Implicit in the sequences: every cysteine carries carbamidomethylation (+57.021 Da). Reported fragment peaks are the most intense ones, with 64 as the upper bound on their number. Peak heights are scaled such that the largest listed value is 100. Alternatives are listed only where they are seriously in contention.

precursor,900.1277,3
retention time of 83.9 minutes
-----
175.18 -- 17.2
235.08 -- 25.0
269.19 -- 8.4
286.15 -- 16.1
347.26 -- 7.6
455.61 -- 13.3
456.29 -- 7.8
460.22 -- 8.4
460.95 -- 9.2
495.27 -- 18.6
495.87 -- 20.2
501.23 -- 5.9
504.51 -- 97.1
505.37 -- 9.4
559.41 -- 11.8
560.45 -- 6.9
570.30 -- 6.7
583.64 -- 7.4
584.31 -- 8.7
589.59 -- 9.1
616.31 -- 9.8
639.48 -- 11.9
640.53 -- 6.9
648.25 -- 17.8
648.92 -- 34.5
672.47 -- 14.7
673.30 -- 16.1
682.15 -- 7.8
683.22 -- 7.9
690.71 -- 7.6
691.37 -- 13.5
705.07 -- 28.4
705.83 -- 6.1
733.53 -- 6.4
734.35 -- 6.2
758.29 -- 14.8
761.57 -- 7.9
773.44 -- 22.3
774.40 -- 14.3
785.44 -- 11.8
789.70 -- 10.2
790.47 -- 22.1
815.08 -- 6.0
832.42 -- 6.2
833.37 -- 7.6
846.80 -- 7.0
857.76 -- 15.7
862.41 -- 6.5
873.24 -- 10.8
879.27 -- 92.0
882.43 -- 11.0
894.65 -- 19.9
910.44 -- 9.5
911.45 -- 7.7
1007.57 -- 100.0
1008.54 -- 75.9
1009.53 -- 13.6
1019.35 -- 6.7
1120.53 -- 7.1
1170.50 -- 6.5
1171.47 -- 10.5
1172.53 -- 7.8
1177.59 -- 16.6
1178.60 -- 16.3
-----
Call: ERPGVM(ox)FADM(ox)ELIGIPHTIVIGDR [50%]; alternatively ERPGVM(ox)FADM(ox)ELIGIPHTIVLGDR [50%]
Annotated peaks (top candidate):
  175.18 y1
  269.19 b2-NH3
  286.15 b2
  347.26 y3
  460.22 y4
  504.51 y9++
  559.41 y5
  589.59 y11++
  648.25 b11++
  672.47 y6
  705.07 b12++
  761.57 b13++
  773.44 y7
  774.40 y7 iso1
  833.37 b7
  910.44 y8
  1007.57 y9
  1008.54 y9 iso1
  1019.35 b9
  1177.59 y11

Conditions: Sample origin: Salmonella phage SPN3US. Sample conditions: material: cells; medium: M9CA medium with glucose. Digestion protease: trypsin. Data were collected on Orbitrap Fusion Lumos. The fragment scans are low resolution (about ±0.5 m/z).